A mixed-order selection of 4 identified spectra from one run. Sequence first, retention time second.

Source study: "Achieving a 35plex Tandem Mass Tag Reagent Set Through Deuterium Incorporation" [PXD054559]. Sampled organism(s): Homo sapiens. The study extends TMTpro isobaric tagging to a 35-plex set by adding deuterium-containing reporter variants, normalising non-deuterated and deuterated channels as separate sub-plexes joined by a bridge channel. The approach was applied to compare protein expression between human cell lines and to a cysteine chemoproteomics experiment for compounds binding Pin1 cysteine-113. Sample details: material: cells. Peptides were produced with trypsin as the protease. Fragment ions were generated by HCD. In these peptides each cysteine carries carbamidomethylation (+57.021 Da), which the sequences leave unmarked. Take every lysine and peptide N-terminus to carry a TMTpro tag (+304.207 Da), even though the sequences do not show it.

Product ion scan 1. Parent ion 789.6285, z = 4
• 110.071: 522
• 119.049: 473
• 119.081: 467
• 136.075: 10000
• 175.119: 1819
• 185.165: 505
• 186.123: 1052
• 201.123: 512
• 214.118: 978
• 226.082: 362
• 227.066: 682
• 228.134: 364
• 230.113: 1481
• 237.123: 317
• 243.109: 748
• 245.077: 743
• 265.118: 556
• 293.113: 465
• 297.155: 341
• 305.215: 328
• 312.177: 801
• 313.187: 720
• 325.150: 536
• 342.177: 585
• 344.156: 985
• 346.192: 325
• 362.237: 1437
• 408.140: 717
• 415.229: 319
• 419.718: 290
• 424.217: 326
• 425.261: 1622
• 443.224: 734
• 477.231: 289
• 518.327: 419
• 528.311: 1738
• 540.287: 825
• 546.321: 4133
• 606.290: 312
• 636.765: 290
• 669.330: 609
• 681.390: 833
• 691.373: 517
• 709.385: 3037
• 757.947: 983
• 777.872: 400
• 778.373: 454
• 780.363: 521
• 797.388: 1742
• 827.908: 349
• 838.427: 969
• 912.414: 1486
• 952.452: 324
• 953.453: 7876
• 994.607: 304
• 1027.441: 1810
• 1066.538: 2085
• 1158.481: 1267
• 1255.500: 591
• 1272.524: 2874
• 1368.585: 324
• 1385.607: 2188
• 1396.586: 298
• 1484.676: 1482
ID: GPSYEDLYTQNVVINMDDQEDLHR
Reliability: 99%
Identified fragments:
• 110.071: 522 imm(H)
• 119.049: 473 unknown
• 119.081: 467 unknown
• 136.075: 10000 imm(Y)
• 175.119: 1819 y1+
• 185.165: 505 unknown
• 186.123: 1052 int NV-CO
• 201.123: 512 unknown
• 214.118: 978 int NV
• 226.082: 362 unknown
• 227.066: 682 int ED-H2O
• 228.134: 364 int IN
• 230.113: 1481 int TQ
• 237.123: 317 int YT-CO
• 243.109: 748 int QN
• 245.077: 743 int ED
• 265.118: 556 int YT
• 293.113: 465 int YE
• 297.155: 341 unknown
• 305.215: 328 tag ion
• 312.177: 801 y2+
• 313.187: 720 int NVV
• 325.150: 536 unknown
• 342.177: 585 int QNV
• 344.156: 985 int TQN
• 346.192: 325 unknown
• 362.237: 1437 b1+
• 408.140: 717 int YED
• 415.229: 319 unknown
• 419.718: 290 unknown
• 424.217: 326 unknown
• 425.261: 1622 y3+
• 443.224: 734 int TQNV
• 477.231: 289 unknown
• 518.327: 419 a3+
• 528.311: 1738 b3-H2O+
• 540.287: 825 y4+
• 546.321: 4133 b3+
• 606.290: 312 unknown
• 636.765: 290 y10++
• 669.330: 609 y5+
• 681.390: 833 a4+
• 691.373: 517 b4-H2O+
• 709.385: 3037 b4+
• 757.947: 983 unknown
• 777.872: 400 unknown
• 778.373: 454 unknown
• 780.363: 521 y6-NH3+
• 797.388: 1742 y6+
• 827.908: 349 unknown
• 838.427: 969 b5+
• 912.414: 1486 y7+
• 952.452: 324 unknown
• 953.453: 7876 b6+
• 994.607: 304 unknown
• 1027.441: 1810 y8+
• 1066.538: 2085 b7+
• 1158.481: 1267 y9+
• 1255.500: 591 y10-NH3+
• 1272.524: 2874 y10+
• 1368.585: 324 y11-NH3+
• 1385.607: 2188 y11+
• 1396.586: 298 unknown
• 1484.676: 1482 y12+
RT: 67.0 min

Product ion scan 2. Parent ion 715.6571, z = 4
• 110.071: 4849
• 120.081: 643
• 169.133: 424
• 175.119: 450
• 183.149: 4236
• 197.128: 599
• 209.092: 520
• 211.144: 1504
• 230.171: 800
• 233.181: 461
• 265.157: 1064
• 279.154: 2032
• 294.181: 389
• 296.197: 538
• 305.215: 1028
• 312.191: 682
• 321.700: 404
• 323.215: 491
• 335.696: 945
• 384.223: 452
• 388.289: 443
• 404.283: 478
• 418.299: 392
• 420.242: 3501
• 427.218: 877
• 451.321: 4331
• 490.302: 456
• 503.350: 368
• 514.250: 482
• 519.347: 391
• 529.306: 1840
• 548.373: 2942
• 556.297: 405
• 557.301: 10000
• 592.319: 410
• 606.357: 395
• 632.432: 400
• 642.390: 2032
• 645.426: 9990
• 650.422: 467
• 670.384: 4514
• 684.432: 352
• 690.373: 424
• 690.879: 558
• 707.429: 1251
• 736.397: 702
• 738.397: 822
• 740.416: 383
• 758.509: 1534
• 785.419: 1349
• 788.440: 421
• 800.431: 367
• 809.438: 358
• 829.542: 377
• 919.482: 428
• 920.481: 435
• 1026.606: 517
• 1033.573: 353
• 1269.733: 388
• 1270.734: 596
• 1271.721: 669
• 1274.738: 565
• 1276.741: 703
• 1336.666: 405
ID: DHIPITDSPVVVQQHMLPPK
Reliability: 99%
Identified fragments:
• 110.071: 4849 imm(H)
• 120.081: 643 unknown
• 169.133: 424 int PV-CO
• 175.119: 450 unknown
• 183.149: 4236 int IP-CO
• 197.128: 599 int PV
• 209.092: 520 unknown
• 211.144: 1504 int IP
• 230.171: 800 unknown
• 233.181: 461 unknown
• 265.157: 1064 unknown
• 279.154: 2032 b2++
• 294.181: 389 int PIT-H2O
• 296.197: 538 int PVV
• 305.215: 1028 tag ion
• 312.191: 682 int PIT
• 321.700: 404 unknown
• 323.215: 491 y3++
• 335.696: 945 b3++
• 384.223: 452 b4++
• 388.289: 443 unknown
• 404.283: 478 unknown
• 418.299: 392 unknown
• 420.242: 3501 b1+
• 427.218: 877 int PITD
• 451.321: 4331 y1+
• 490.302: 456 unknown
• 503.350: 368 unknown
• 514.250: 482 int PITDS
• 519.347: 391 unknown
• 529.306: 1840 a2+
• 548.373: 2942 y2+
• 556.297: 405 unknown
• 557.301: 10000 b2+
• 592.319: 410 b8++
• 606.357: 395 unknown
• 632.432: 400 unknown
• 642.390: 2032 a3+
• 645.426: 9990 y3+
• 650.422: 467 unknown
• 670.384: 4514 b3+
• 684.432: 352 unknown
• 690.373: 424 b10++
• 690.879: 558 b10++ isotope
• 707.429: 1251 unknown
• 736.397: 702 unknown
• 738.397: 822 unknown
• 740.416: 383 unknown
• 758.509: 1534 y4+
• 785.419: 1349 unknown
• 788.440: 421 unknown
• 800.431: 367 unknown
• 809.438: 358 unknown
• 829.542: 377 unknown
• 919.482: 428 unknown
• 920.481: 435 unknown
• 1026.606: 517 y6+
• 1033.573: 353 unknown
• 1269.733: 388 unknown
• 1270.734: 596 unknown
• 1271.721: 669 unknown
• 1274.738: 565 unknown
• 1276.741: 703 unknown
• 1336.666: 405 unknown
RT: 62.9 min

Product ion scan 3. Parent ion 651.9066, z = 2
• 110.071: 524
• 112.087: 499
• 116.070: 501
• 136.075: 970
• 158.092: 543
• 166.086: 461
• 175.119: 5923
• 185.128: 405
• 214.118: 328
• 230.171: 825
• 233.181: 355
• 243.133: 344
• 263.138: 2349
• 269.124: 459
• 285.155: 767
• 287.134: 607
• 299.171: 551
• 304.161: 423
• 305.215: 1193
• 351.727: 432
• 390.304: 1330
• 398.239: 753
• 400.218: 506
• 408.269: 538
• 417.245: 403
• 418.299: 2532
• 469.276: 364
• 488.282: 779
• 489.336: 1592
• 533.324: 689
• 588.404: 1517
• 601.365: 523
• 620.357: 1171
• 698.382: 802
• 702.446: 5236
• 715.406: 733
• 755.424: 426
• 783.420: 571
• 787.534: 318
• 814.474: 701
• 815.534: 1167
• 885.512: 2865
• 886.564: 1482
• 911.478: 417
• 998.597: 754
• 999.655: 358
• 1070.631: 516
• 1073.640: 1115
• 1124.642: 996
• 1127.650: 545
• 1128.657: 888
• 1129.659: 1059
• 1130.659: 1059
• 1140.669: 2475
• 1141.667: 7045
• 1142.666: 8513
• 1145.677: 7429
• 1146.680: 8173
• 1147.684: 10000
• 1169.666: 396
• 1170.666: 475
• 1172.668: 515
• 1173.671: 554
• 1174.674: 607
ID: IAVNIALER
Reliability: 99%
Identified fragments:
• 110.071: 524 unknown
• 112.087: 499 imm(R-NH3)
• 116.070: 501 unknown
• 136.075: 970 unknown
• 158.092: 543 y1-NH3+
• 166.086: 461 unknown
• 175.119: 5923 y1+
• 185.128: 405 unknown
• 214.118: 328 unknown
• 230.171: 825 unknown
• 233.181: 355 unknown
• 243.133: 344 unknown
• 263.138: 2349 unknown
• 269.124: 459 unknown
• 285.155: 767 int AVN
• 287.134: 607 y2-NH3+
• 299.171: 551 int NIA
• 304.161: 423 y2+
• 305.215: 1193 tag ion
• 351.727: 432 unknown
• 390.304: 1330 a1+
• 398.239: 753 int AVNI
• 400.218: 506 y3-NH3+
• 408.269: 538 unknown
• 417.245: 403 y3+
• 418.299: 2532 b1+
• 469.276: 364 unknown
• 488.282: 779 y4+
• 489.336: 1592 b2+
• 533.324: 689 unknown
• 588.404: 1517 b3+
• 601.365: 523 y5+
• 620.357: 1171 unknown
• 698.382: 802 y6-NH3+
• 702.446: 5236 b4+
• 715.406: 733 y6+
• 755.424: 426 unknown
• 783.420: 571 unknown
• 787.534: 318 a5+
• 814.474: 701 y7+
• 815.534: 1167 b5+
• 885.512: 2865 y8+
• 886.564: 1482 b6+
• 911.478: 417 unknown
• 998.597: 754 unknown
• 999.655: 358 b7+
• 1070.631: 516 unknown
• 1073.640: 1115 unknown
• 1124.642: 996 unknown
• 1127.650: 545 unknown
• 1128.657: 888 unknown
• 1129.659: 1059 unknown
• 1130.659: 1059 unknown
• 1140.669: 2475 unknown
• 1141.667: 7045 unknown
• 1142.666: 8513 unknown
• 1145.677: 7429 unknown
• 1146.680: 8173 unknown
• 1147.684: 10000 unknown
• 1169.666: 396 unknown
• 1170.666: 475 unknown
• 1172.668: 515 unknown
• 1173.671: 554 unknown
• 1174.674: 607 unknown
RT: 58.4 min

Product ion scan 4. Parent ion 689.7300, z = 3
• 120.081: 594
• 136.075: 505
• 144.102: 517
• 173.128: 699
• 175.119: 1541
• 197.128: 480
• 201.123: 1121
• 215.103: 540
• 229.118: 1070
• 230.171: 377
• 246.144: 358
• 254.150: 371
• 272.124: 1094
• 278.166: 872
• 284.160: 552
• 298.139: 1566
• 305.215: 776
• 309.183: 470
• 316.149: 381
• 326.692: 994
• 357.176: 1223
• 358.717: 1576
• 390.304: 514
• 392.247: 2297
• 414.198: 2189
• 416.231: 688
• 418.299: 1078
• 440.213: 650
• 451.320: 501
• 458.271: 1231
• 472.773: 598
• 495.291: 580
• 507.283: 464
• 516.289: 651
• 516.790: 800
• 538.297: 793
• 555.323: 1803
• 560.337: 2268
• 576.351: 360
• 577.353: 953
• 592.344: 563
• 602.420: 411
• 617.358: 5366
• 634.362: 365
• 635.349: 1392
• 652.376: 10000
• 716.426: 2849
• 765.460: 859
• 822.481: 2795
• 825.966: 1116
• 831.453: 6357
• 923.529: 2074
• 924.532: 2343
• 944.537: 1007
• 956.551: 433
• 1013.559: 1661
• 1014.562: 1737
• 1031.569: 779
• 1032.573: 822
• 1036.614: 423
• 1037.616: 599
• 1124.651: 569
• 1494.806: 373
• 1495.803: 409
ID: SPAGVDLSLTGLPPPVSR
Reliability: 99%
Identified fragments:
• 120.081: 594 unknown
• 136.075: 505 unknown
• 144.102: 517 unknown
• 173.128: 699 int LS-CO
• 175.119: 1541 y1+
• 197.128: 480 int PV
• 201.123: 1121 int LS
• 215.103: 540 int VD
• 229.118: 1070 int DL
• 230.171: 377 unknown
• 246.144: 358 unknown
• 254.150: 371 unknown
• 272.124: 1094 int GVD
• 278.166: 872 y5++
• 284.160: 552 int PVS
• 298.139: 1566 int DLS-H2O
• 305.215: 776 tag ion
• 309.183: 470 unknown
• 316.149: 381 int DLS
• 326.692: 994 y6++
• 357.176: 1223 unknown
• 358.717: 1576 unknown
• 390.304: 514 unknown
• 392.247: 2297 b1+
• 414.198: 2189 unknown
• 416.231: 688 unknown
• 418.299: 1078 unknown
• 440.213: 650 int PAGVD
• 451.320: 501 unknown
• 458.271: 1231 y4+
• 472.773: 598 unknown
• 495.291: 580 unknown
• 507.283: 464 unknown
• 516.289: 651 unknown
• 516.790: 800 unknown
• 538.297: 793 y5-NH3+
• 555.323: 1803 y5+
• 560.337: 2268 b3+
• 576.351: 360 unknown
• 577.353: 953 unknown
• 592.344: 563 unknown
• 602.420: 411 unknown
• 617.358: 5366 b4+
• 634.362: 365 y6-H2O+
• 635.349: 1392 y6-NH3+
• 652.376: 10000 y6+
• 716.426: 2849 b5+
• 765.460: 859 y7+
• 822.481: 2795 y8+
• 825.966: 1116 unknown
• 831.453: 6357 b6+
• 923.529: 2074 y9+
• 924.532: 2343 y9+ isotope
• 944.537: 1007 b7+
• 956.551: 433 unknown
• 1013.559: 1661 b8-H2O+
• 1014.562: 1737 b8-H2O+ isotope
• 1031.569: 779 b8+
• 1032.573: 822 b8+ isotope
• 1036.614: 423 y10+
• 1037.616: 599 unknown
• 1124.651: 569 unknown
• 1494.806: 373 unknown
• 1495.803: 409 unknown
RT: 75.9 min